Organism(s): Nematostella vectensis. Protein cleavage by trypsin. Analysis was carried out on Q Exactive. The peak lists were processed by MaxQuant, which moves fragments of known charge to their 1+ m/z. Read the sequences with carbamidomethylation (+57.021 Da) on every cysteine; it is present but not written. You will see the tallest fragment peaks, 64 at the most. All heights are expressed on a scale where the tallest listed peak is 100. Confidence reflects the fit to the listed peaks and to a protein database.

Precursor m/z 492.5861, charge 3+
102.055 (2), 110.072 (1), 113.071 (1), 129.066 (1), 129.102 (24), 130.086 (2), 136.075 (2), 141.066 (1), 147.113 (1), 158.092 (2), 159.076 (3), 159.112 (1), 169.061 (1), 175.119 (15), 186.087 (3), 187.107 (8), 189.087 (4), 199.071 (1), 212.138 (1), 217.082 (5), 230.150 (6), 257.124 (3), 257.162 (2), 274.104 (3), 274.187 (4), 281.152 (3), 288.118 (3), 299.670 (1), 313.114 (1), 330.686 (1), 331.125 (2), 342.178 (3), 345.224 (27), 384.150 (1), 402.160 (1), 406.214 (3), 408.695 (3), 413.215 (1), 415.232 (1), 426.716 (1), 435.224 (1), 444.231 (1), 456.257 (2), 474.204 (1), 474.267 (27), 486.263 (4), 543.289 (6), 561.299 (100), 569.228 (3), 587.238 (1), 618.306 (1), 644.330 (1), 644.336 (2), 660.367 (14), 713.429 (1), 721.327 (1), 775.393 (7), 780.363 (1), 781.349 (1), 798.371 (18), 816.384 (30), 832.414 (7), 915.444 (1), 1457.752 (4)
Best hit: TKGQAGTGDVSEAVR
Certainty: 0.98
Elemental formula: C59H102N20O24 | Matched intensity: 84% | Backbone bonds with an ion: 12 of 14 | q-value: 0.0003 | Taxon: Nematostella vectensis
Annotation: imm(E) (102.055) | internal-AG (129.066) | internal-GT-H2O (141.066) | y1-NH3 (158.092) | internal-GT (159.076) | internal-VS-CO (159.112) | y1 (175.119) | internal-GQ (186.087) | internal-VS (187.107) | internal-SE-CO (189.087) | internal-SE-H2O (199.071) | b2-H2O (212.138) | internal-SE (217.082) | b2 (230.150) | internal-GQA (257.124) | y2-NH3 (257.162) | internal-TGD (274.104) | y2 (274.187) | y5 2+ (281.152) | internal-SEA (288.118) | y6 2+ (330.686) | internal-GTGD (331.125) | b8-H2O 2+ (342.178) | y3 (345.224) | b9 2+ (408.695) | b4 (415.232) | y4-H2O (456.257) | y4 (474.267) | b5 (486.263) | b6 (543.289) | y5 (561.299) | b7 (644.336) | y6 (660.367) | y7 (775.393) | b9-H2O (798.371) | b9 (816.384) | y8 (832.414) | b10 (915.444)